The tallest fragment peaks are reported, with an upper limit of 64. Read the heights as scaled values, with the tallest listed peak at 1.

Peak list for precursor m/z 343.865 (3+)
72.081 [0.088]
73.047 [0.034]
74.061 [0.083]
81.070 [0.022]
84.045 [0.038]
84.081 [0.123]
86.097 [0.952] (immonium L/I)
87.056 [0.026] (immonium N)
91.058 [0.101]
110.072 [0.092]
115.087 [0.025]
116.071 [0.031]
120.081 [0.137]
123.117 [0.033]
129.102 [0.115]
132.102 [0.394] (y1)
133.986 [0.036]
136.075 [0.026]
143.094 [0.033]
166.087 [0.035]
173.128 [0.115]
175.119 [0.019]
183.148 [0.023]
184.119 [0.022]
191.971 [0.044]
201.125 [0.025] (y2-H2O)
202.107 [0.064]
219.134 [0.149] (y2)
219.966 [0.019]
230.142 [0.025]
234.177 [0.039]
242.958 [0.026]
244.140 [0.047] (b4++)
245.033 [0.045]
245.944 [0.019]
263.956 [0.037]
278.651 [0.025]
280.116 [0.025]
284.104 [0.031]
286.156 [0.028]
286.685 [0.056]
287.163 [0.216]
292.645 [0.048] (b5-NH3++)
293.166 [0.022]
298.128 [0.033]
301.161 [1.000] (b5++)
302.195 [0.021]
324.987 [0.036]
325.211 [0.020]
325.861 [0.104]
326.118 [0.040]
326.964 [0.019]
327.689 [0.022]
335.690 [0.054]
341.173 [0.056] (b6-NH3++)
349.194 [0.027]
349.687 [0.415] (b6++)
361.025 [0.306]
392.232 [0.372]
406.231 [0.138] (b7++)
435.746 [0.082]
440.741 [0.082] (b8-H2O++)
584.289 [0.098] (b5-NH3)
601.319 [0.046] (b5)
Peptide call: RRSSNPLSL
Confidence: 0.99
Runners-up: none found
PTMs: none
Molecular formula: C42H76N16O14
Theoretical neutral mass: 1028.5727 Da
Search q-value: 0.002
From protein: Integrin alpha-X (ITGAX, P20702)
Neutral mass: 1028.573 Da
Order not shown by the fragments: R1-S4

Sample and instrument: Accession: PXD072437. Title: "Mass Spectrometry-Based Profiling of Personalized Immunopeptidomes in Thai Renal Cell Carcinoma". In terms of species, the sample is from Homo sapiens. Sample conditions: material: kidney tumour tissue; clinical group: renal cell carcinoma; extract: HLA class I immunopeptides (W6/32 immunoprecipitation); fraction: 2. No protease was added before measurement. Note that the instrument was Q Exactive HF.